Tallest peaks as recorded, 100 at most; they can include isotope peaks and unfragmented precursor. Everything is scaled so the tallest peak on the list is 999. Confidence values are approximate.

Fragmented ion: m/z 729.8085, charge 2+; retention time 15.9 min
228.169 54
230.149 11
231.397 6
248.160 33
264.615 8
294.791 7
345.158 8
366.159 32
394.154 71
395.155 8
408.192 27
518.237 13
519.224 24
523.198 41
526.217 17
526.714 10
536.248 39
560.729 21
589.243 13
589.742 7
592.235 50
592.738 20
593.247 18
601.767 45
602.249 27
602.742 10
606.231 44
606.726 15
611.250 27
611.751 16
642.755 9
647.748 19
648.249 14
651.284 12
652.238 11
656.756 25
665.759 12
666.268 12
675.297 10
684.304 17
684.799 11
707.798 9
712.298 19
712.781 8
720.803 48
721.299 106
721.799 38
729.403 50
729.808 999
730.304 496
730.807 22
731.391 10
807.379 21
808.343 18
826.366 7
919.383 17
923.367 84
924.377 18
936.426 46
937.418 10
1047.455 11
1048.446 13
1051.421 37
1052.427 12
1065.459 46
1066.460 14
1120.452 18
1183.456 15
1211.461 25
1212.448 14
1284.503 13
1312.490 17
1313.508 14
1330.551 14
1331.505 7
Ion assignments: 248.160 = y2; 408.192 = y3; 536.248 = y4; 651.284 = y5; 807.379 = y6; 936.426 = y7; 1065.459 = y8; 601.767 = y9++; 394.154 = b3; 523.198 = b4; 652.238 = b5; 808.343 = b6; 923.367 = b7; 1051.421 = b8; 526.217 = b8++; 1211.461 = b9; 606.231 = b9++; 1312.490 = b10; 656.756 = b10++; 230.149 = y2-H2O; 518.237 = y4-H2O; 519.224 = y4-NH3; 919.383 = y7-NH3; 1047.455 = y8-H2O; 1048.446 = y8-NH3; 593.247 = y9-NH3++; 647.748 = b10-H2O++; 366.159 = a3; 1183.456 = a9; 1284.503 = a10; 720.803 = precursor-H2O++; 721.299 = precursor-NH3++; 729.808 = precursor++; 395.155 = b3 iso1; 526.714 = b8++ iso1; 648.249 = b10-H2O++ iso1; 721.799 = precursor-NH3++ iso1; 730.304 = precursor++ iso1; 730.807 = precursor++ iso2; 924.377 = b7 iso1; 1052.427 = b8 iso1; 1066.460 = y8 iso1
Top candidate: C[Pyro-carbamidomethyl]LHEERDQC[Carbamidomethyl]TK
Posterior probability: 0.75

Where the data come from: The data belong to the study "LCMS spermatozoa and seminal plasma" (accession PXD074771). The specimen is from Equus caballus. Recorded for this sample: material: spermatozoa (semen pellet). The proteins had been digested by trypsin. MS instrument: Q Exactive HF | fragmentation: HCD.